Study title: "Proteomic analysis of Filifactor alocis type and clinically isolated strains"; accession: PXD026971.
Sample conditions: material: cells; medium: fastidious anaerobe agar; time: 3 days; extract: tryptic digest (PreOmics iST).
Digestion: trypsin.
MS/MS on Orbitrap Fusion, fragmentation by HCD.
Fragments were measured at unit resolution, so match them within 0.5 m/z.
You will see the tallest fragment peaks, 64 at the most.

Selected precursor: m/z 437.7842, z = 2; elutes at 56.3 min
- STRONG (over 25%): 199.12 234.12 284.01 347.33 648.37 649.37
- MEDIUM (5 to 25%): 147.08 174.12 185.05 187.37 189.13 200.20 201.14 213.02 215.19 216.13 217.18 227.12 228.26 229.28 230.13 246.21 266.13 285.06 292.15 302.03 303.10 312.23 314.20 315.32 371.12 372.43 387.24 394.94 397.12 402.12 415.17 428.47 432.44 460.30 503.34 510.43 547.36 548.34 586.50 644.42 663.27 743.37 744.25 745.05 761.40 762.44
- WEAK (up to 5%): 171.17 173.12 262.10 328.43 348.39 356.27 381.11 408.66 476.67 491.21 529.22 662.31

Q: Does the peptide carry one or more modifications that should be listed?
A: No modification to report.

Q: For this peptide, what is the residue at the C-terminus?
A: Lysine (K).

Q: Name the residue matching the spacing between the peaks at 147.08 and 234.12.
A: The difference is 87.04, which corresponds to serine (S), residue mass 87.03.

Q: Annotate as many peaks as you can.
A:
147.08 y1 +K
234.12 y2 +S
347.33 y3 +I
460.30 y4 +I
547.36 y5 +S
648.37 y6 +T
761.40 y7 +L
227.12 b2 +LL
415.17 b4 +TS
216.13 y2-H2O
529.22 y5-H2O
397.12 b4-H2O
199.12 a2
387.24 a4
548.34 y5 iso1
649.37 y6 iso1
762.44 y7 iso1

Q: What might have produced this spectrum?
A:
#1 LLTSIISK 0.99

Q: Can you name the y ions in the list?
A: y1, y2, y3, y4, y5, y6 and y7.

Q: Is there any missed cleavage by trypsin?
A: None.

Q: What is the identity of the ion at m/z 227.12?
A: Identity of m/z 227.12: b2 - the first 2 residues (LL), charge 1+.

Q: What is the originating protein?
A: Histidine--tRNA ligase (hisS, D6GQL0), residues 251 to 258.